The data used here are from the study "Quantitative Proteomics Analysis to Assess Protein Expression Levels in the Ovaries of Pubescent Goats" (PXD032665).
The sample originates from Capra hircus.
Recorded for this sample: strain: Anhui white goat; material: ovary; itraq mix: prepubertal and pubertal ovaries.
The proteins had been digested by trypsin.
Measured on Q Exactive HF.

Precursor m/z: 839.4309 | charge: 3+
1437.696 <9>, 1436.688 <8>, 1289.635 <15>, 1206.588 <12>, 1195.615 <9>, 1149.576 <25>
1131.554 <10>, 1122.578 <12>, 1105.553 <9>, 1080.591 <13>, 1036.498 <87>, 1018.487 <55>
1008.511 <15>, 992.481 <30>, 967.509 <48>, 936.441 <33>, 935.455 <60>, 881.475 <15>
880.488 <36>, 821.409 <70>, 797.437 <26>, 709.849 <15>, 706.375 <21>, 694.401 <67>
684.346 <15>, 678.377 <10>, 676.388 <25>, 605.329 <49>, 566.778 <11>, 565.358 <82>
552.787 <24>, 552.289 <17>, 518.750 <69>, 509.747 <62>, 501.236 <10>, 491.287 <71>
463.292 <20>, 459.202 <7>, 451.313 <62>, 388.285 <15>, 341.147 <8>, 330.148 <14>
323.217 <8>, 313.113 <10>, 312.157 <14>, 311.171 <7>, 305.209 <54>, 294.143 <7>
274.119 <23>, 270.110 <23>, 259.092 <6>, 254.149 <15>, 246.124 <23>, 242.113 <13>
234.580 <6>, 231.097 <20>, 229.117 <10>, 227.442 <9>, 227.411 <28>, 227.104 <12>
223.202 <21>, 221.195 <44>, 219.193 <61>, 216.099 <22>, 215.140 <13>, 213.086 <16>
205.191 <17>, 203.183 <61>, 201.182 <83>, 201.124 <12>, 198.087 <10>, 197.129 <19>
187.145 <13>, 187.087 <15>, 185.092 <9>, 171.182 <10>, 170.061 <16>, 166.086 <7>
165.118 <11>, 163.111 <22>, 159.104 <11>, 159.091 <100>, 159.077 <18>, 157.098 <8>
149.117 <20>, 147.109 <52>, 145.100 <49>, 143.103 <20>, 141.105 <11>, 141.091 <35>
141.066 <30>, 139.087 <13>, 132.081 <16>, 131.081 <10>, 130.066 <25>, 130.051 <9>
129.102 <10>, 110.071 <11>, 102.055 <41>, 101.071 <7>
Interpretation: [+304.2054]-WNTDNTLGTEISWENK[+304.2054] (near certain, 99%)
Modified residues: an iTRAQ 8-plex tag on the N-terminus and an iTRAQ 8-plex tag on K16; Chemical formula: C97[13C]14H170N28[15N]2O36; Mass error: -3.8 ppm; Bond coverage: 14 of 15; Measured neutral mass: 2515.271 Da
Fragment assignments: 451.31 (y_1); 565.36 (y_2); 694.40 (y_3); 880.49 (y_4); 967.51 (y_5); 1080.59 (y_6); 684.35 (y_9^2+); 491.29 (b_1); 605.33 (b_2); 706.38 (b_3); 821.41 (b_4); 935.46 (b_5); 1036.50 (b_6); 1149.58 (b_7); 1206.59 (b_8); 1436.69 (b_10); 676.39 (y_3-H2O); 1018.49 (b_6-H2O); 1131.55 (b_7-H2O); 1289.64 (b_9-H2O); 463.29 (a_1); 678.38 (a_3); 102.06 (imm(E)); 159.09 (imm(W)); 305.21 (intact tag); 1437.70 (b_10 M+1)